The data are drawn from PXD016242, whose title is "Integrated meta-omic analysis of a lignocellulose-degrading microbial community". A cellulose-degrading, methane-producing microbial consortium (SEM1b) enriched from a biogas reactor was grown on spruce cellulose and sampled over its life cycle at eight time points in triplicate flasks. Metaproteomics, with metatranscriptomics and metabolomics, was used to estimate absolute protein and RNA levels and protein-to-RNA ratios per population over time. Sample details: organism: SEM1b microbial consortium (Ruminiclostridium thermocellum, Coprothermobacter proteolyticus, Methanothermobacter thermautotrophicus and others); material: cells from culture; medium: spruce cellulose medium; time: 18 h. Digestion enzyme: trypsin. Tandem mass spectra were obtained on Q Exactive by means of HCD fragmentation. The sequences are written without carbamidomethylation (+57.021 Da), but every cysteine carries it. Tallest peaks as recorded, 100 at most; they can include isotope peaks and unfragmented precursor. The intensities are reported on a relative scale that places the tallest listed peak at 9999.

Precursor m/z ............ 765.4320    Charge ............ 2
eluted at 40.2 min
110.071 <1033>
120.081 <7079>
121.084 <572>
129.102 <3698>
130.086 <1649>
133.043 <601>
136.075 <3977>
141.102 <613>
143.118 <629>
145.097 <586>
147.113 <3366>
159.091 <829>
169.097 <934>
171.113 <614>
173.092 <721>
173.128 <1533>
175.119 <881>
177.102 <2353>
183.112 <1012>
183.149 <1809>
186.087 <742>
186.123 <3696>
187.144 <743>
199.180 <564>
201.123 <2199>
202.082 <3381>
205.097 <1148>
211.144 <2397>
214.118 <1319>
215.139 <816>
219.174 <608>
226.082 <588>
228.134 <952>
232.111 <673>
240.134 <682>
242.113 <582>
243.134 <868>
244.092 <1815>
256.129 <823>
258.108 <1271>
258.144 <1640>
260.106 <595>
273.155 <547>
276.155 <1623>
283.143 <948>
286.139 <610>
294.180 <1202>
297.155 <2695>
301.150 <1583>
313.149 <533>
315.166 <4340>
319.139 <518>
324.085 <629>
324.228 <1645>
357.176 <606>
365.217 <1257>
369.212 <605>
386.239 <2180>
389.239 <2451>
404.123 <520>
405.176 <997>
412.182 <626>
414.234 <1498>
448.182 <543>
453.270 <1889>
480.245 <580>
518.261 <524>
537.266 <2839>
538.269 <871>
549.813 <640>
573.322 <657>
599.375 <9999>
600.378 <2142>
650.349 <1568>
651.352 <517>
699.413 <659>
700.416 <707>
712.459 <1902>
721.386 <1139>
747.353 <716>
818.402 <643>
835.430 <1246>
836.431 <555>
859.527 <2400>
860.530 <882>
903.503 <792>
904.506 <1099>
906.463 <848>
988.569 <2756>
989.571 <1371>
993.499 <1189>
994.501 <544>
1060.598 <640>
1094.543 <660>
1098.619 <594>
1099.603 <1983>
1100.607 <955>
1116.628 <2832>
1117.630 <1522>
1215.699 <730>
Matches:
1) ISNVQEFLPLLEK | 99%
Chemical formula: C71H116N16O21; Theoretical neutral mass: 1528.8501 Da; Precursor error: -0.4 ppm; Intensity explained: 65%; From protein: Chaperonin GroEL (groEL, B5Y894); Organism: Coprothermobacter proteolyticus
Identified fragments: 599.375: y5 | 120.081: immonium F | 315.166: b3 | 129.102: y1-H2O | 186.123: int(NV-CO) | 202.082: int(SN) | 147.113: y1 | 1116.628: y9 | 988.569: y8 | 297.155: b3-H2O | 389.239: y3 | 859.527: y7 | 211.144: int(LP) | 201.123: b2 | 386.239: a4 | 600.378: y5 M+1 | 1099.603: y9-NH3 | 712.459: y6 | 453.270: int(PLLE) | 183.149: int(LP-CO) | 130.086: y1-NH3 | 324.228: int(LPL) | 258.144: y2-H2O | 276.155: y2 | 301.150: int(SNV) | 173.128: a2 | 1117.630: y9 M+1 | 414.234: b4 | 989.571: y8 M+1 | 214.118: int(NV) | 258.108: int(QE) | 183.112: b2-H2O | 405.176: int(QEF) | 1100.607: y9-NH3 M+1 | 228.134: int(VQ) | 860.530: y7 M+1 | 243.134: int(LE) | 215.139: int(LE-CO) | 1215.699: y10 | 818.402: b7 | 549.813: y9-H2O 2+ | 357.176: int(VQE) | 1098.619: y9-H2O | 121.084: immonium F M+1 | 518.261: int(QEFL)